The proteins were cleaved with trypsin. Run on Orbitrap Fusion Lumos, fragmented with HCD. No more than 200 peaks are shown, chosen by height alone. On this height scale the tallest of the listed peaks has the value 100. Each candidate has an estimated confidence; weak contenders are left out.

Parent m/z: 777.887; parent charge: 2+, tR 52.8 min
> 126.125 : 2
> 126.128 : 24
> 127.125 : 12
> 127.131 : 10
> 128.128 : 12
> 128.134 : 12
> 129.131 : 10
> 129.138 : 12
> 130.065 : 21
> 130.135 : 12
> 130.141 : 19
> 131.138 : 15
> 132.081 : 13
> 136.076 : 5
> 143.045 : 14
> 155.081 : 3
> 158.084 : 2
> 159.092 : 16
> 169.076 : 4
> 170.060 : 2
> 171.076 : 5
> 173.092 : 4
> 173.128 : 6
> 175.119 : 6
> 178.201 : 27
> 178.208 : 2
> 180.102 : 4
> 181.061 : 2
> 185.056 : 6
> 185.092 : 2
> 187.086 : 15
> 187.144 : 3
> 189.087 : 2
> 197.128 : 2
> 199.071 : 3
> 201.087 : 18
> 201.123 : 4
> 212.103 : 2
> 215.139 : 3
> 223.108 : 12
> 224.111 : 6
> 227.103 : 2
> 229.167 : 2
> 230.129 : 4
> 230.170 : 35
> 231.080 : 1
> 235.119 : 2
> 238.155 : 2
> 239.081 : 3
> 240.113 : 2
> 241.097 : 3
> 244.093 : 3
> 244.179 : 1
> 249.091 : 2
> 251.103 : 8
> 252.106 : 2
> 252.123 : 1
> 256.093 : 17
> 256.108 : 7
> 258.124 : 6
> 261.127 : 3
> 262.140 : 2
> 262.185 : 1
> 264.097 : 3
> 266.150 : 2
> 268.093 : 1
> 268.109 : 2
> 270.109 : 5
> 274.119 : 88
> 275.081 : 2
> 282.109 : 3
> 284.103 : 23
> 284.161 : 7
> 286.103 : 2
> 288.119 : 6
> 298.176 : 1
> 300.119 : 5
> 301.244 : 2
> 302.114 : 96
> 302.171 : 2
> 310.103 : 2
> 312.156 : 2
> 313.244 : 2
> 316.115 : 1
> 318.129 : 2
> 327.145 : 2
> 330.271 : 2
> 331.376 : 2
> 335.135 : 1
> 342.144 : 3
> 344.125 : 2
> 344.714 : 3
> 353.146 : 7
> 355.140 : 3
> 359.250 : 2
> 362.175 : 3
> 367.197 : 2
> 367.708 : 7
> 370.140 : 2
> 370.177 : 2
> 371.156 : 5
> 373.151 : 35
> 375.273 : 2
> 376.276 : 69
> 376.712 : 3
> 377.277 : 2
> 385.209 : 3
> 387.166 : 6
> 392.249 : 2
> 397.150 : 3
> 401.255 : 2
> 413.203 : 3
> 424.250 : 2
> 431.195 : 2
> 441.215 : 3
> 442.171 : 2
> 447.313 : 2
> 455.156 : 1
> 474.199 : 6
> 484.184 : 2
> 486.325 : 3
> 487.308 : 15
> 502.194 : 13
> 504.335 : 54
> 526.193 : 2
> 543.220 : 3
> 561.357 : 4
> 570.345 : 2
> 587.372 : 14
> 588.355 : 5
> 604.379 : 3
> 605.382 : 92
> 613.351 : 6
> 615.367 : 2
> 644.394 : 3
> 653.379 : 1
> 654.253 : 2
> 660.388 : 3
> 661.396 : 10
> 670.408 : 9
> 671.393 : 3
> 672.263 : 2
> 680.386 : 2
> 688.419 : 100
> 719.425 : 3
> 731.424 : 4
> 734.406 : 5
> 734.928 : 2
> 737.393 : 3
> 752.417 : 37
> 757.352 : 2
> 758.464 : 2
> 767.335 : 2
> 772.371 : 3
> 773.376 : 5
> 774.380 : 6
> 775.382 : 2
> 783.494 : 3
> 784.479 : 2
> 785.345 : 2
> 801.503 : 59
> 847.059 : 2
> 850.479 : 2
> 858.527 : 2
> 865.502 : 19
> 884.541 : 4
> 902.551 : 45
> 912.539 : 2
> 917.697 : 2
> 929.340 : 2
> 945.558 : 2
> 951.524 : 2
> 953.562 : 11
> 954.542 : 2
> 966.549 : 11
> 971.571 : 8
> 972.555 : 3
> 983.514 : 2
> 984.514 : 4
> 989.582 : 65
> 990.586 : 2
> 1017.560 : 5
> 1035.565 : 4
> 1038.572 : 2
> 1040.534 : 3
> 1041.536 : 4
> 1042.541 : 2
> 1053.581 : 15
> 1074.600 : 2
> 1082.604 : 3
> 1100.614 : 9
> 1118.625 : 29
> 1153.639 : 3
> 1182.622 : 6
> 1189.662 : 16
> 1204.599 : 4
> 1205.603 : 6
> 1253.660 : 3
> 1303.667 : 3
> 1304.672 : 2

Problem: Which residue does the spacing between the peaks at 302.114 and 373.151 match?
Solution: It works out to 71.037, which fits alanine (A) (residue mass 71.037).

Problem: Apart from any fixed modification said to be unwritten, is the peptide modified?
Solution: Yes (oxidation on M8 and a TMT 6/10/11-plex tag on K11).

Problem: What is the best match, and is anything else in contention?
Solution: DWAESTLM(ox)TQK(tmt)
Certainty: near certain, 99%
Alternative assignments: nothing close

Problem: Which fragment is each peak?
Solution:
y1	376.276
y2	504.335
y3	605.382
y4	752.417
y5	865.502
y6	966.549
y7	1053.581
y8	1182.622
y9	1253.660
b2	302.114
b3	373.151
b4	502.194
y1-NH3	359.250
y2-H2O	486.325
y2-NH3	487.308
y3-H2O	587.372
y3-NH3	588.355
y4-CH4SO	688.419
y4-H2O	734.406
y5-CH4SO	801.503
y5-H2O++	424.250
y6-CH4SO	902.551
y7-CH4SO	989.582
y7-H2O	1035.565
y8-CH4SO	1118.625
y9-CH4SO	1189.662
b2-H2O	284.103
b3-H2O	355.140
b4-H2O	484.184
b6-H2O	672.263
b7-H2O	785.345
a2	274.119
a4	474.199
internal-ST-H2O	171.076
internal-AE-CO	173.092
internal-TL-CO	187.144
internal-ST	189.087
internal-TL-H2O	197.128
internal-AE	201.087
internal-TL	215.139
internal-WA-CO	230.129
internal-M(ox)T-H2O	231.080
internal-M(ox)T	249.091
internal-WA	258.124
internal-LM(ox)	261.127
internal-AES-H2O	270.109
internal-STL-H2O	284.161
internal-AES	288.119
internal-EST-H2O	300.119
internal-STL	302.171
internal-EST	318.129
internal-TLM(ox)	362.175
internal-WAE	387.166
W immonium	159.092
tag ion	230.170
reporter	126.125
reporter	126.128
reporter	127.125
reporter	127.131
reporter	128.128
reporter	128.134
reporter	129.131
reporter	129.138
reporter	130.135
reporter	130.141
reporter	131.138
y1 isotope	377.277
y7-CH4SO isotope	990.586